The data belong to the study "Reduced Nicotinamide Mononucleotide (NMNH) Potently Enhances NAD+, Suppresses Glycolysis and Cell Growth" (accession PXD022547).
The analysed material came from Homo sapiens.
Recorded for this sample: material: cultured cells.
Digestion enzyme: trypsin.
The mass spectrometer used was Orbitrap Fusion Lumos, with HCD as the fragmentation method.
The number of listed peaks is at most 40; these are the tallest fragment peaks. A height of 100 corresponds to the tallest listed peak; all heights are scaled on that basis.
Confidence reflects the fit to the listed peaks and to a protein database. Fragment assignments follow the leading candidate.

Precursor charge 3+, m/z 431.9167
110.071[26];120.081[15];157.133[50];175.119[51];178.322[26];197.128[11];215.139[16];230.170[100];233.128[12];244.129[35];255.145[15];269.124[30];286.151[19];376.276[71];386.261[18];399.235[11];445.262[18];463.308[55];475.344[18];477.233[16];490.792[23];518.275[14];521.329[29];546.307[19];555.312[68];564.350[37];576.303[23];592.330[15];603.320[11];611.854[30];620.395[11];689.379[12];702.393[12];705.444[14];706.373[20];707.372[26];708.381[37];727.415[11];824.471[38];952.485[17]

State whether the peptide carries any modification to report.
Reportable modification: yes; a TMT 6/10/11-plex tag on K9.

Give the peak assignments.
157.133  a2
230.170  intact tag
376.276  y1
399.235  internal LER
463.308  y2
490.792  y6(2+)
518.275  internal RPYT
546.307  y7-H2O(2+)
555.312  y7(2+)
564.350  y3
611.854  y8(2+)
727.415  y4
824.471  y5

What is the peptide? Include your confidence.
ALERPYTSK[+229.1629]
Estimated confidence: 99%

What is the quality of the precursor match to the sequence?
Error in ppm: -0.7 (calculated m/z 431.9170).

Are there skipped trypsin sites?
Zero.

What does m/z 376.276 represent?
m/z 376.276 is y1: the last residue (K), charge 1+.